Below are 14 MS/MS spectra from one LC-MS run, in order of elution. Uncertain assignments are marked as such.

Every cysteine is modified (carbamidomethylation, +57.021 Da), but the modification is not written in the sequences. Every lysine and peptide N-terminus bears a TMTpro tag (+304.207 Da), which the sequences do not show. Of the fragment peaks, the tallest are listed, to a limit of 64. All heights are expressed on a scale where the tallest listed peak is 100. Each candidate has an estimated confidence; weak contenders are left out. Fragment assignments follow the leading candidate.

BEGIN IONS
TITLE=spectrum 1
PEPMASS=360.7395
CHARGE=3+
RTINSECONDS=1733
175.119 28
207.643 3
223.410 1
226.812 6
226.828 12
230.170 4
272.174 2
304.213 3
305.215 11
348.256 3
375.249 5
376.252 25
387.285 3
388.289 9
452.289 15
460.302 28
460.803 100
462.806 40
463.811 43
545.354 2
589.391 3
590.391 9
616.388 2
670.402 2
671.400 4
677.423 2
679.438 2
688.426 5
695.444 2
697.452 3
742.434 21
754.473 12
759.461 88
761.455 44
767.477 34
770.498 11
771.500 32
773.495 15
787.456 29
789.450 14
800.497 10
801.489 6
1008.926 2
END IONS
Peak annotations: no assignments
Assignment: not identified
Precursor neutral mass: 1079.197 Da

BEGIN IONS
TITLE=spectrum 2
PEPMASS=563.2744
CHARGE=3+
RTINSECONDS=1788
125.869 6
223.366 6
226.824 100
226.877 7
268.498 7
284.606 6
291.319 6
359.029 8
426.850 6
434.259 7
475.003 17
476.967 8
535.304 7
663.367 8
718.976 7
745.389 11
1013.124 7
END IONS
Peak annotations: no assignments
Assignment: no peptide assigned
Precursor neutral mass: 1686.801 Da

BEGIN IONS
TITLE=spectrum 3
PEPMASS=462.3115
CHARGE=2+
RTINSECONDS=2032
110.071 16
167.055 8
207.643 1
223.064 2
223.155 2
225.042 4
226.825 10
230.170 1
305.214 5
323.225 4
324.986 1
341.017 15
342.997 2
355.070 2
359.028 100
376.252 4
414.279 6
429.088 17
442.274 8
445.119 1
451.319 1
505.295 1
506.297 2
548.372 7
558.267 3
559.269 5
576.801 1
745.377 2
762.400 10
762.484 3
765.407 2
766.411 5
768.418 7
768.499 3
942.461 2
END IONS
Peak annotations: no assignments
Assignment: no confident match
Precursor neutral mass: 922.608 Da

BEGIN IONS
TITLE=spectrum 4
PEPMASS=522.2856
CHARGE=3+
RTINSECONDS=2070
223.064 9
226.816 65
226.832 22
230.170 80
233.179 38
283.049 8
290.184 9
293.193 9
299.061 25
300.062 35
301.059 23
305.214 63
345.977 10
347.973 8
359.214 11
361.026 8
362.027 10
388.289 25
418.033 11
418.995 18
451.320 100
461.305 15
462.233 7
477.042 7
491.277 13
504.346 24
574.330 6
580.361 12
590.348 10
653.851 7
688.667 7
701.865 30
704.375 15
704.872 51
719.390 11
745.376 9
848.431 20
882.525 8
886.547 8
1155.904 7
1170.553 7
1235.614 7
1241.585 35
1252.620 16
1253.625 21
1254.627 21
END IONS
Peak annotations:
451.320 y_1
580.361 y_2
359.214 y_3^2
491.277 b_2
590.348 b_3
719.390 b_4
848.431 b_5
305.214 tag ion
Assignment: ADVEEHEK
Confidence: 90%
Not ruled out: n/a
Elemental formula: C55[13C]14H111N13[15N]4O23; Explained intensity: 25%; Backbone bonds with an ion: 6 of 7; Precursor neutral mass: 1563.835 Da

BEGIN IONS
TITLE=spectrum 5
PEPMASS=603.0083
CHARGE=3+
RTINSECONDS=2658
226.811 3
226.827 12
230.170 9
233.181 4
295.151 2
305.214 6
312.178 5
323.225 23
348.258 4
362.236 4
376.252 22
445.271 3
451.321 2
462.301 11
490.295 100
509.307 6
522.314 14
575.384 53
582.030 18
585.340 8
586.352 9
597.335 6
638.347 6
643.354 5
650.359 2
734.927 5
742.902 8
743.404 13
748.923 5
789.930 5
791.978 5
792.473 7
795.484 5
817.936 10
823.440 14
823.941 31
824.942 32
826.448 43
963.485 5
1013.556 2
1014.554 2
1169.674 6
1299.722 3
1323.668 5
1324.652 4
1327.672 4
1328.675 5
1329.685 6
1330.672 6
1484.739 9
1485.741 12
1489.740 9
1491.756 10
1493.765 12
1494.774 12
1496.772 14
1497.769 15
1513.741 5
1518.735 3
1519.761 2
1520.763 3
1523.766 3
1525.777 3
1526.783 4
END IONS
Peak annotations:
1169.674 y_7
585.340 y_7^2
362.236 b_1
509.307 b_2
638.347 b_3
597.335 p-17^3
305.214 tag ion
Assignment: GFEAGKYRDR
Confidence: 90%
Not ruled out: n/a
Elemental formula: C68[13C]14H129N19[15N]4O22; Explained intensity: 6%; Backbone bonds with an ion: 3 of 9; Precursor neutral mass: 1806.003 Da

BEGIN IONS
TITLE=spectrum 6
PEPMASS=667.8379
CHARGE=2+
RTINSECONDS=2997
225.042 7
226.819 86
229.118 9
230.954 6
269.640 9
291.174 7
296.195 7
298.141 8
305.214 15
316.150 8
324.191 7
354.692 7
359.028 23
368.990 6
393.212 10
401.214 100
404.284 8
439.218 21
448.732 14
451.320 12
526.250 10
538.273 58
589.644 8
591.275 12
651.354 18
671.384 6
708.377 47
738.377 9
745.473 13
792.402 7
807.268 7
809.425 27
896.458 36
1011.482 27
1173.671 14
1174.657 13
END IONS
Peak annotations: no assignments
Assignment: no confident match
Precursor neutral mass: 1333.661 Da

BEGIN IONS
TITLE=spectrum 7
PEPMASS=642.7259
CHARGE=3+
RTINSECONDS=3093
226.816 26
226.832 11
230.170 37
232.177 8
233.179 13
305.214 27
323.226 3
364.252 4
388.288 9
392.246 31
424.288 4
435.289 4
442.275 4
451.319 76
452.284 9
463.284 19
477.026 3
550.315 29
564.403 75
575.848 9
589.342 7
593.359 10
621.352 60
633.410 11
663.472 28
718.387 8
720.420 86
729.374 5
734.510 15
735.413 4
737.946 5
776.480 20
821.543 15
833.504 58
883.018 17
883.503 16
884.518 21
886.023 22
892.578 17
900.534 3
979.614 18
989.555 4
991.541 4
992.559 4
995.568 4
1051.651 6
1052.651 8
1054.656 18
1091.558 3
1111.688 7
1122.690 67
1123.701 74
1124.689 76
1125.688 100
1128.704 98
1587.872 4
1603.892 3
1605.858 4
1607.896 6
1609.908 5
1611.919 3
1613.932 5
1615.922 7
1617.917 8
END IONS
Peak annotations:
451.319 y_1
564.403 y_2
776.480 y_4
737.946 y_7^2
452.284 b_1
589.342 b_2
718.387 b_3
575.848 b_4^2
424.288 a_1
305.214 tag ion
Assignment: FHEKPDLK
Confidence: 99%
Not ruled out: n/a
Elemental formula: C71[13C]21H147N15[15N]6O22; Explained intensity: 17%; Backbone bonds with an ion: 6 of 7; Precursor neutral mass: 1925.156 Da

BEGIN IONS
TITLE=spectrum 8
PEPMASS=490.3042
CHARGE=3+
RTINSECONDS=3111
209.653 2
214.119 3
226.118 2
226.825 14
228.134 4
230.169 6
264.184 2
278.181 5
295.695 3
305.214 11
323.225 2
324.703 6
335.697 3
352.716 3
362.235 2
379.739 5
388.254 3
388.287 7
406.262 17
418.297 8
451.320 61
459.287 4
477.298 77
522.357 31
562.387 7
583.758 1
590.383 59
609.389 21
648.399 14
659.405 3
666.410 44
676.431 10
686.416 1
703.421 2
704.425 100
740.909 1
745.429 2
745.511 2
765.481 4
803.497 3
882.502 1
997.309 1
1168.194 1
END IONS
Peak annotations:
451.320 y_1
522.357 y_2
609.389 y_3
666.410 y_4
765.481 y_5
406.262 b_1
477.298 b_2
590.383 b_3
704.425 b_4
803.497 b_5
648.399 y_4-18
324.703 y_4-18^2
459.287 b_2-18
686.416 b_4-18
562.387 a_3
676.431 a_4
214.119 NV internal
228.134 LN internal
305.214 tag ion
Assignment: TALNVGSAK
Confidence: 99%
Not ruled out: n/a
Elemental formula: C52[13C]14H115N13[15N]4O19; Explained intensity: 85%; Backbone bonds with an ion: 8 of 8; Precursor neutral mass: 1467.891 Da

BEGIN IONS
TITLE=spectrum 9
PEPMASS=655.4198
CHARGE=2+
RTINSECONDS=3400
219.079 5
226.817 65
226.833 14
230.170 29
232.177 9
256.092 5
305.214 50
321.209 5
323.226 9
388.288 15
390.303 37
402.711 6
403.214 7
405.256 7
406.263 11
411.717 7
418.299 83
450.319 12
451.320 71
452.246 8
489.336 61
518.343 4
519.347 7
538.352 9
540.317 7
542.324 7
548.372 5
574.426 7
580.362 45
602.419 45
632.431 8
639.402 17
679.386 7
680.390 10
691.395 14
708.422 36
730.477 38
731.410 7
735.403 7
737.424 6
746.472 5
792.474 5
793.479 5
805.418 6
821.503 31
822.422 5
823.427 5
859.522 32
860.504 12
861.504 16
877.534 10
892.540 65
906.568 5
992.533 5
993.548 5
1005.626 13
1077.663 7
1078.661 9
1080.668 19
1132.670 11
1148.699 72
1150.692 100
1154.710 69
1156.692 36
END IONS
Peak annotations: no assignments
Assignment: unknown
Precursor neutral mass: 1308.825 Da

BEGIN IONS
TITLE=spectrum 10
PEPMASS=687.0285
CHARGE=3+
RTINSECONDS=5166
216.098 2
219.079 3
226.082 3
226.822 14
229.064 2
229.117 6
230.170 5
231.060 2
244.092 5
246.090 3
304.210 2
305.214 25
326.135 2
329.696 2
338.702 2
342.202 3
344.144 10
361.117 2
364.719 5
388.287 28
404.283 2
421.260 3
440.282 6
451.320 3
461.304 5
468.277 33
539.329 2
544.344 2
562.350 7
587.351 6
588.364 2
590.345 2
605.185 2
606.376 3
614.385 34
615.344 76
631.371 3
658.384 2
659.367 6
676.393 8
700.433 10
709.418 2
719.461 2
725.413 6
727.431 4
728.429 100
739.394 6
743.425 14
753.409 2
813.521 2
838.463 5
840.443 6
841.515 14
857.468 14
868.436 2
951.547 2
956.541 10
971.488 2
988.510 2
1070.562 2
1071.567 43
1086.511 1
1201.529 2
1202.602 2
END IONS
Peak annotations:
614.385 y_2
743.425 y_3
857.468 y_4
988.510 y_5
468.277 b_1
615.344 b_2
728.429 b_3
841.515 b_4
956.541 b_5
1071.567 b_6
1202.602 b_7
725.413 y_3-18
840.443 y_4-17
971.488 y_5-17
1086.511 y_6-17
1201.529 y_7-17
440.282 a_1
587.351 a_2
700.433 a_3
813.521 a_4
216.098 NE-28 internal
226.082 NE-18 internal
229.117 LD internal
231.060 DD internal
244.092 NE internal
246.090 MN internal
342.202 LLD internal
344.144 LDD internal
361.117 DMN internal
544.344 EK-18 internal
562.350 EK internal
658.384 NEK-18 internal
676.393 NEK internal
305.214 tag ion
Assignment: YFLLDDMNEKY
Confidence: 99%
Not ruled out: n/a
Elemental formula: C83[13C]14H145N15[15N]4O27S; Explained intensity: 79%; Backbone bonds with an ion: 9 of 10; Precursor neutral mass: 2058.064 Da

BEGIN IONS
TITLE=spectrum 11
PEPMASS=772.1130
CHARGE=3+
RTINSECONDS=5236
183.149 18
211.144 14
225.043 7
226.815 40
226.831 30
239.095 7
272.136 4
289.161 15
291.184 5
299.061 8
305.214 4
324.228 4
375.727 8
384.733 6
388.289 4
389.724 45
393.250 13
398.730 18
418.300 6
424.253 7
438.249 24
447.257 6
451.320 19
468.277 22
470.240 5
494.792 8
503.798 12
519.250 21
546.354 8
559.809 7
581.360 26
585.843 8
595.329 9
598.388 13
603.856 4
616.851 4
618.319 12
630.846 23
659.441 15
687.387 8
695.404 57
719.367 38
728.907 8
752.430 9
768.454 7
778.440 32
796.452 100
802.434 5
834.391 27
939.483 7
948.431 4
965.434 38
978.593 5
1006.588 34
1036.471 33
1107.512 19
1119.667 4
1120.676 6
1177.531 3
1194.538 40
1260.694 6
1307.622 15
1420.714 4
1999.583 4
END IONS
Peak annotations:
451.320 y_1
598.388 y_2
559.809 b_7^2
595.329 b_8^2
1260.694 b_9
630.846 b_9^2
687.387 b_10^2
802.434 b_12^2
581.360 y_2-17
291.184 y_2-17^2
728.907 b_11-18^2
305.214 tag ion
Assignment: RLQESAEAALTEIFK
Confidence: 80%
Not ruled out: n/a
Precursor neutral mass: 2313.317 Da
Likely co-fragmented peptide: YLNTPIISAAMDTVTENR (3+, m/z 771.74): y_2 289.161, y_4 519.250, y_5 618.319, b_3 695.404, y_6 719.367, b_4 796.452, y_7 834.391, y_8 965.434, b_6 1006.588, y_9 1036.471, y_10 1107.512, b_7 1119.667, y_11 1194.538, y_12 1307.622, y_13 1420.714

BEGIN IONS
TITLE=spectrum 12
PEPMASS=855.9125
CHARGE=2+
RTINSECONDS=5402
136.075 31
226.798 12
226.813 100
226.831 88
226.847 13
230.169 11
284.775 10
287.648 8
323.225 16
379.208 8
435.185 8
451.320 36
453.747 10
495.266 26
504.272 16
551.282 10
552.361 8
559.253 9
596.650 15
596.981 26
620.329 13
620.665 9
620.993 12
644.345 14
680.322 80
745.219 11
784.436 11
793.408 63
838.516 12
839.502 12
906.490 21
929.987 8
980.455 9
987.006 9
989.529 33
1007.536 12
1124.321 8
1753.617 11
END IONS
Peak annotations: no assignments
Assignment: none found
Precursor neutral mass: 1709.810 Da

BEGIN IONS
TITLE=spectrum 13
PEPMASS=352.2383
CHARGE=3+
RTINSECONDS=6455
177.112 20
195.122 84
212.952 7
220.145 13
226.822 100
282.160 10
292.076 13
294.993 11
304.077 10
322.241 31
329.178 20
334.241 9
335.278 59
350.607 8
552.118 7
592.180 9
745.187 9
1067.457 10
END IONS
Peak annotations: no assignments
Assignment: no reliable match
Precursor neutral mass: 1053.693 Da

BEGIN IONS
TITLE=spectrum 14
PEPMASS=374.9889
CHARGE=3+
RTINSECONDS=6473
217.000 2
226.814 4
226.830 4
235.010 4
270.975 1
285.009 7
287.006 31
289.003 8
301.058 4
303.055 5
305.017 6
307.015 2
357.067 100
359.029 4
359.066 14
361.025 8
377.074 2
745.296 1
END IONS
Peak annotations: no assignments
Assignment: unknown
Precursor neutral mass: 1121.945 Da

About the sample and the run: Taxonomy: Bdellovibrio bacteriovorus HD100. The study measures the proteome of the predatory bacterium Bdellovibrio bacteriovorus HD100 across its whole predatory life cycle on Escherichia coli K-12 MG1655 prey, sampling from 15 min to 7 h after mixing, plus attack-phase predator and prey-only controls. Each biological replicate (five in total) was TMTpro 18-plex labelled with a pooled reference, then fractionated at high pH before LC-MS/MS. The sample: strain: HD100 and K-12 MG1655; material: cell pellet; genotype: wild type; medium: Ca/HEPES buffer. The protease used was trypsin. These spectra were measured on Orbitrap Fusion Lumos.